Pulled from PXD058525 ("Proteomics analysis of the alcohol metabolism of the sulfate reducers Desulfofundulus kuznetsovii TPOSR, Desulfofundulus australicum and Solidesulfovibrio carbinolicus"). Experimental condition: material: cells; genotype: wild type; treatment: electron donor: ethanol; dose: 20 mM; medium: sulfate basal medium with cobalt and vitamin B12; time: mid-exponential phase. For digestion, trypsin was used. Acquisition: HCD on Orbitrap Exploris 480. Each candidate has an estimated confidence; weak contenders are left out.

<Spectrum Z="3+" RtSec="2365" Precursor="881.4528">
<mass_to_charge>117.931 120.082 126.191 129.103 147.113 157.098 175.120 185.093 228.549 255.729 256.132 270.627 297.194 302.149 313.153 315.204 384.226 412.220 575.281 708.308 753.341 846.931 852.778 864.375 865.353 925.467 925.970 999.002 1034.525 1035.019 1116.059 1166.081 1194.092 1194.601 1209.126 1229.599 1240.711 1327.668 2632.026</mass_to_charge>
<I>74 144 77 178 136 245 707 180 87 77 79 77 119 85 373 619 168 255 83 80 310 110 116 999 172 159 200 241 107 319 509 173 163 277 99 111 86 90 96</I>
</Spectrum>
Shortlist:
* SPAGVYAFGTAFAYRPEDLWQPAK [very likely]
Modifications: none
Formula: C125H176N30O34
Calculated mass: 2641.2965 Da
Error: +15.1 ppm
Matched intensity: 53%
Backbone bonds with an ion: 9 of 23
Source protein: YkuD domain-containing protein (C3Y92_09705, A0A4P6HJU0)
Protein positions: 121-144
Residues the ladder does not order: S1-P2, G9-Q21, P22-A23
Assigned peaks: 147.11 -> y1, 315.20 -> y3, 925.47 -> y16++, 999.00 -> y17++, 1034.53 -> y18++, 1116.06 -> y19++, 1194.09 -> y21++, 1229.60 -> y22++, 185.09 -> b2, 256.13 -> b3, 313.15 -> b4, 412.22 -> b5, 575.28 -> b6, 129.10 -> y1-H2O, 297.19 -> y3-H2O, 157.10 -> a2, 384.23 -> a5, 120.08 -> immonium F, 925.97 -> y16++ isotope, 1194.60 -> y21++ isotope